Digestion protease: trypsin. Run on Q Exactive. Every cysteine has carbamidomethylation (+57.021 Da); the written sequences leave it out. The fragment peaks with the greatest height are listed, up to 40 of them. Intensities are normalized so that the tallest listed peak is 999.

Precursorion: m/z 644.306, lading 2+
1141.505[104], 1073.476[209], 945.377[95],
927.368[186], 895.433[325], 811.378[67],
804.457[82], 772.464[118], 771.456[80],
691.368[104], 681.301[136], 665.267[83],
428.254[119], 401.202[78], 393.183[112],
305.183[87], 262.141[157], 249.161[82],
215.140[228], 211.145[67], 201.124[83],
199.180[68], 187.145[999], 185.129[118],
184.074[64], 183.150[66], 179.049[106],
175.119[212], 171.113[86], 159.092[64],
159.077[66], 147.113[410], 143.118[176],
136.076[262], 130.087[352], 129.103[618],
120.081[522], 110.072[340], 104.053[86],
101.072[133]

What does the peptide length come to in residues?
Residues: 10.

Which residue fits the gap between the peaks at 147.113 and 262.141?
The gap amounts to 115.028; the matching residue is aspartate (D) at residue mass 115.027.

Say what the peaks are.
y1: 147.11
y2: 262.14
y3: 393.18
y6: 811.38
y8: 1073.48
b2: 215.14
b7: 895.43
b9: 1141.51
y1-H2O: 129.10
y1-NH3: 130.09
a2: 187.15
M immonium: 104.05
F immonium: 120.08

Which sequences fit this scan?
TLFDRFDMDK, very strong

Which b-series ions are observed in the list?
b2, b7 and b9.

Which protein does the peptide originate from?
EF hand domain-containing protein (pef-1, V5IQJ2), residues 216 to 225.

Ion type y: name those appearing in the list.
y1, y2, y3, y6 and y8.

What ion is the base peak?
The peak at m/z 187.145 comes from a2, that is, the first 2 residues (TL), charge 1+, minus CO.